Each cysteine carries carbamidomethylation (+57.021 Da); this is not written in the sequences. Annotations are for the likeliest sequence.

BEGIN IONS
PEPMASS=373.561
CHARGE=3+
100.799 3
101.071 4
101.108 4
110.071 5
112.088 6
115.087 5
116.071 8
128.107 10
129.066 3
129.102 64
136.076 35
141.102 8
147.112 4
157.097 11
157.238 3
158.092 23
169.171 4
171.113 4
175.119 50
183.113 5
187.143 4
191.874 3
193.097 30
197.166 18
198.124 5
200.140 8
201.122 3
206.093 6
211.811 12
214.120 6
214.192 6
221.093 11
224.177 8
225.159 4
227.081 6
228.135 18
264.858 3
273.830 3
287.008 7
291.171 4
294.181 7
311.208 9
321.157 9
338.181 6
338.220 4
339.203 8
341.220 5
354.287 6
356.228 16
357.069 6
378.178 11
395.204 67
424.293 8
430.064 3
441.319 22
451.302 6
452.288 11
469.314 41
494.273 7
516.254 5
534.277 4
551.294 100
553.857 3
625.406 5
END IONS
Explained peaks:
  175.119 y1 +R
  338.181 y2 +Y
  395.204 y3 +G
  494.273 y4 +V
  551.294 y5 +G
  356.228 b3 +KLN
  469.314 b4 +L
  625.406 b6 +VG
  158.092 y1-NH3
  321.157 y2-NH3
  378.178 y3-NH3
  224.177 b2-H2O
  225.159 b2-NH3
  338.220 b3-H2O
  339.203 b3-NH3
  451.302 b4-H2O
  452.288 b4-NH3
  101.108 a1
  214.192 a2
  441.319 a4
  129.102 VG-CO internal
  157.097 VG internal
  193.097 GY-CO internal
  200.140 LN-CO internal
  214.120 GVG internal
  221.093 GY internal
  228.135 LN internal
  341.220 LNL internal
  112.088 R-NH3 immonium
  136.076 Y immonium
Suggested sequence: KLNLVGVGYR
Probability: 99%
Next best: none found
Elemental formula: C51H87N15O13
Bond coverage: 7 of 9
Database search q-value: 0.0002
Protein: Large ribosomal subunit protein uL6 (rplF, Q0K634)
Species: Cupriavidus necator
Neutral mass: 1117.661 Da
Residues whose order the peaks leave open: K1-N3

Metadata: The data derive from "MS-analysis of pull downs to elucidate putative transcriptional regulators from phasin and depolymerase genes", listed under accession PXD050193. Material from Cupriavidus necator H16 was analysed. Promoter pull-down assays with crude protein extracts of a Ralstonia eutropha (Cupriavidus necator) H16-derived PHA copolymer-producing strain were used to find putative transcriptional regulators of the phasin gene phaP1 and the depolymerase genes phaZ3 and phaZ5. Extracts came from the growth phase (24 h, basal PHA) and the PHA-accumulation phase (72 h) on canola oil. Conditions of this sample: strain: Re2058/pCB113 (derived from H16); material: promoter pull-down eluate from crude protein extract; medium: mineral salts medium with canola oil and urea; treatment: promoter DNA pull-down. Digestion enzyme: trypsin. Spectra were acquired on Q Exactive HF. Note that fragments of known charge are reported as if singly charged.